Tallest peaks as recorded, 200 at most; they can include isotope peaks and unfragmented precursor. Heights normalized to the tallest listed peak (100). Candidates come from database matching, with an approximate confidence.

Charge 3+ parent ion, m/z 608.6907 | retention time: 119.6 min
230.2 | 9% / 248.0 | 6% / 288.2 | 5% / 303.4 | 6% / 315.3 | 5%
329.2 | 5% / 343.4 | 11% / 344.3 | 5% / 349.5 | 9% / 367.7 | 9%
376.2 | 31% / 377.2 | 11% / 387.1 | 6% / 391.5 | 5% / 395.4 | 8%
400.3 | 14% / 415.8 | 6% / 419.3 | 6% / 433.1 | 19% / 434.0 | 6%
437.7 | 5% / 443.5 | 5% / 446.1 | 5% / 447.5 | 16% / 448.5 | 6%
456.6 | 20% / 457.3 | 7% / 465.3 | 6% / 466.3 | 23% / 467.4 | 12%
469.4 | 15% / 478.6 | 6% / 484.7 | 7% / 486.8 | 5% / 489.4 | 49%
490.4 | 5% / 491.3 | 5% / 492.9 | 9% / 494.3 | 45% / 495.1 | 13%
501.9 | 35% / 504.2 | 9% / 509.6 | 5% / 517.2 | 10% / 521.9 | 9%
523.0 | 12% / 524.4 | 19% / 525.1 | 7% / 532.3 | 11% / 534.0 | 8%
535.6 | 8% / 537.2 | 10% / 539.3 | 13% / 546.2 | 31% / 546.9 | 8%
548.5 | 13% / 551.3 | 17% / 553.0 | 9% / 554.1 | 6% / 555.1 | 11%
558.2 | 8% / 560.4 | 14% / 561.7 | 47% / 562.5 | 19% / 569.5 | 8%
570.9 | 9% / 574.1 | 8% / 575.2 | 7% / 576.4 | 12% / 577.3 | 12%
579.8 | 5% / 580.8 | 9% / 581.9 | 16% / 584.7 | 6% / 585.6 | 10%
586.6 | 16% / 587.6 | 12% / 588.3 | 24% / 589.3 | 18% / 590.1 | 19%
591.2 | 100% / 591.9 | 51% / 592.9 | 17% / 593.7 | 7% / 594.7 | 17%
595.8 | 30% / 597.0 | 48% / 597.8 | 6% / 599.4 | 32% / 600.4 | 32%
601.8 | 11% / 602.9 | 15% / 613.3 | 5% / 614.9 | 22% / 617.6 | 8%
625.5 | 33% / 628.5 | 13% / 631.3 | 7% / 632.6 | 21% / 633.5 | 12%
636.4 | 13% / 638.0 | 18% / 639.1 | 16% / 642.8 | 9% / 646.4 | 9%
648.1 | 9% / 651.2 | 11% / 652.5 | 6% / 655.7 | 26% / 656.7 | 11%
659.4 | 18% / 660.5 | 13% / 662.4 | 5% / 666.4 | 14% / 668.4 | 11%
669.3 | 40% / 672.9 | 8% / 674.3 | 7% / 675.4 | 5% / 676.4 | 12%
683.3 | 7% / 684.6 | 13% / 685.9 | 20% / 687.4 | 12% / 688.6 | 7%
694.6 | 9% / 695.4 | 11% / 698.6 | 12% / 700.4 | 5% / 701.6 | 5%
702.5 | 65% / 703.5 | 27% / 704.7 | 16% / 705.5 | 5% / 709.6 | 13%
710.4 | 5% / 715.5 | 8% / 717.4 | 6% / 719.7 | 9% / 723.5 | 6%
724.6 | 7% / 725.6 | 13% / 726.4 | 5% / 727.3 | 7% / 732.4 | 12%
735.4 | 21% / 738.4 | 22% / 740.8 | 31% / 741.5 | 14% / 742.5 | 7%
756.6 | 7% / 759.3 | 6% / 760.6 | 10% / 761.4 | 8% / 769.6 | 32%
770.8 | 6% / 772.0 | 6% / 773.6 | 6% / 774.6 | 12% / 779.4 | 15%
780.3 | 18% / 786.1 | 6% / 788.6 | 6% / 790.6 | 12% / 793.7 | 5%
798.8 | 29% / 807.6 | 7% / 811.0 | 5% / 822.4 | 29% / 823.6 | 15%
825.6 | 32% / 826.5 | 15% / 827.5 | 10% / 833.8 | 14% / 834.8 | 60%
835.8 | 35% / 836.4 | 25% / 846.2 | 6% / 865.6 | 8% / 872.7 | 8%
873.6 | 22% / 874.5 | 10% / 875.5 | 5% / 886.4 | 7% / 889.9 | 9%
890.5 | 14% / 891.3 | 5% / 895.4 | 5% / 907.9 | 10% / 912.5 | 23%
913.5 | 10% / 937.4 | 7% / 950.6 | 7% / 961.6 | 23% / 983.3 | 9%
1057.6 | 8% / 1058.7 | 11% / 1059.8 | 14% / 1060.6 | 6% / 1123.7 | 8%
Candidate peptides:
  (tmt)-QSGSLPLSSLTHVLR (90%)
PTMs: a TMT 6/10/11-plex tag on the N-terminus | Formula: C77[13C]4H139N22[15N]O24 | Calculated mass: 1823.0468 Da | Explained intensity: 11% | Organism: Homo sapiens | Neutral mass: 1823.050 Da
Fragment ions:
mz,ion
288.2,y2
524.4,y4
625.5,y5
738.4,y6
561.7,y10²⁺
702.5,b5
651.2,b11²⁺
719.7,b12²⁺
825.6,y7 or b14²⁺
912.5,y8 or b7
703.5,b5 isotope

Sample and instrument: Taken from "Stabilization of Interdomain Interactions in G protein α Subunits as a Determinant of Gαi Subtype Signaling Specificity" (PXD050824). The sample is from Homo sapiens. Proximity-labeling proteomics compared the interaction partners of the closely related G protein subunits Gαi1 and Gαi2 to explain why Gαi1 engages targets such as PDZ-RhoGEF more strongly. Labeled proteins were digested on bead, multiplexed with TMT 11-plex and fractionated, so each run mixes all conditions. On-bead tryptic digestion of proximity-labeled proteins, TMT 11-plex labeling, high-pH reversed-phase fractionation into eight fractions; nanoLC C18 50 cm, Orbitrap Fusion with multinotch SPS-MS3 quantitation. Digestion of the proteins employed trypsin. Recorded with CID fragmentation (instrument: Orbitrap Fusion). Fragment tolerance: 0.5 m/z.